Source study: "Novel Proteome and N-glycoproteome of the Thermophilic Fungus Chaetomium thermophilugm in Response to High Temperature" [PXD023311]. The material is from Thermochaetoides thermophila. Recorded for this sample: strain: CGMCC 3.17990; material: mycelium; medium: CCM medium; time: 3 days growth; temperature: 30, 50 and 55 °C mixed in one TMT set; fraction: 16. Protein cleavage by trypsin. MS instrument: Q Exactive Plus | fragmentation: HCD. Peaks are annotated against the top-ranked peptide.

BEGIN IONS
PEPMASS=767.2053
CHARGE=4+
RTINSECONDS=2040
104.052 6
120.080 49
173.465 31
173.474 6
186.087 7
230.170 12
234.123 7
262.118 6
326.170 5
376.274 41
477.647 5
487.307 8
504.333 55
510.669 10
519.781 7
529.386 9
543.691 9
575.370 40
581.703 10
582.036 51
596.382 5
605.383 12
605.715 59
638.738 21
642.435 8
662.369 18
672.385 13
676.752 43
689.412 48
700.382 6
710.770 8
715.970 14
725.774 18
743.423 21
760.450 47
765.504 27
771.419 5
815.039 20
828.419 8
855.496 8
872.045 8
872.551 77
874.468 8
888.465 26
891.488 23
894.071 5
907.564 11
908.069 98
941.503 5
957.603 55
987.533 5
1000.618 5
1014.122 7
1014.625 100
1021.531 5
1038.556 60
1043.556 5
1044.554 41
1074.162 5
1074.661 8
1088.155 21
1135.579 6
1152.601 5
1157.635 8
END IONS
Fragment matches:
y1	376.274
y2	504.333
y3	575.370
y4	689.412
y5	760.450
y6	891.488
y7	1038.556
y7(2+)	519.781
y8	1152.601
b3(2+)	529.386
b5(2+)	642.435
b6(2+)	715.970
b6(3+)	477.647
b7(2+)	765.504
b7(3+)	510.669
b8(2+)	815.039
b8(3+)	543.691
b9(2+)	872.551
b9(3+)	582.036
b10(2+)	908.069
b10(3+)	605.715
b11(2+)	957.603
b11(3+)	638.738
b12(2+)	1014.625
b12(3+)	676.752
b13(2+)	1088.155
b13(3+)	725.774
y2-NH3	487.307
y4-NH3	672.385
y5-NH3	743.423
y6-NH3	874.468
y7-NH3	1021.531
y8-NH3	1135.579
internal-AN	186.087
internal-NF-CO	234.123
internal-NF	262.118
immonium M	104.052
immonium F	120.080
whole tag	230.170
Best match: (tmt)-K(tmt)K(tmt)LPEFVVDAVNFMANAQK(tmt)
Reliability: 0.99
Modifications: a TMT 6/10/11-plex tag on the N-terminus, a TMT 6/10/11-plex tag on K1, a TMT 6/10/11-plex tag on K2 and a TMT 6/10/11-plex tag on K19
Chemical formula: C130[13C]16H237N29[15N]4O35S
Theoretical neutral mass: 3064.7919 Da
Explained intensity: 81%
Taxon: Chaetomium thermophilum
Observed mass: 3064.792 Da
Order taken from the database: K1-L3, P4-E5